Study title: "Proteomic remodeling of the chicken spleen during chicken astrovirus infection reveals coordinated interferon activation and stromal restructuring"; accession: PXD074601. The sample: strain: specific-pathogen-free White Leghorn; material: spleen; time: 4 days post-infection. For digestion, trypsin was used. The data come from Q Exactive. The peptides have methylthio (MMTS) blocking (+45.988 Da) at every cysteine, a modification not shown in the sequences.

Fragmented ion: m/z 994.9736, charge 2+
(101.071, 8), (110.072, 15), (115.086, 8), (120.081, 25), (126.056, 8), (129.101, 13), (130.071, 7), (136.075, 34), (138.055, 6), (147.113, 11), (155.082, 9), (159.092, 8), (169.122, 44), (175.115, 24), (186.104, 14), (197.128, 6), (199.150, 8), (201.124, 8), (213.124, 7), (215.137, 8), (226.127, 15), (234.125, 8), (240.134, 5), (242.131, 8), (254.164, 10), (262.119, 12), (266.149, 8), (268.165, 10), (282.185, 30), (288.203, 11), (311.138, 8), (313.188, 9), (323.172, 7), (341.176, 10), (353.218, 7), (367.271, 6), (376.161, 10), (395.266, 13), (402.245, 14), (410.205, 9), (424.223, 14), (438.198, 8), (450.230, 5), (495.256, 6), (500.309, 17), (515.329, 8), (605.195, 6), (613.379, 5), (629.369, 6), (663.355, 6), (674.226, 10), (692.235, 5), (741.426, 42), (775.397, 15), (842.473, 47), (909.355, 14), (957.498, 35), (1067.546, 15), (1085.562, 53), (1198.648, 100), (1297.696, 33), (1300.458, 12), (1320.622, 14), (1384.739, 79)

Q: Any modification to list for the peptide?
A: No reportable modification.

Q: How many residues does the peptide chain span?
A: Residue count: 18.

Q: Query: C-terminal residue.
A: Arginine, R.

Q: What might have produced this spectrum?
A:
1. DCSGPVSVLQDTPEINLR [0.99]

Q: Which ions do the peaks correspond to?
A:
mz,ion
101.07,immonium Q
155.08,internal GP
197.13,internal PV
288.20,y2
402.25,y3
515.33,y4
674.23,b7-H2O
692.24,b7
741.43,y6
842.47,y7
957.50,y8
1067.55,y9-H2O
1085.56,y9
1198.65,y10
1297.70,y11
1384.74,y12

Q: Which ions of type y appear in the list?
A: y2, y3, y4, y6, y7, y8, y9, y10, y11 and y12.

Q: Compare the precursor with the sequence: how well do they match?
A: That is an error of -0.8 ppm, since the calculated m/z is 994.9744.

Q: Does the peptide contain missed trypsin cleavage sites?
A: Missed sites: 0.

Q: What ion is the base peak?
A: The annotation at m/z 1198.648 is y10, which stands for the last 10 residues (LQDTPEINLR), charge 1+.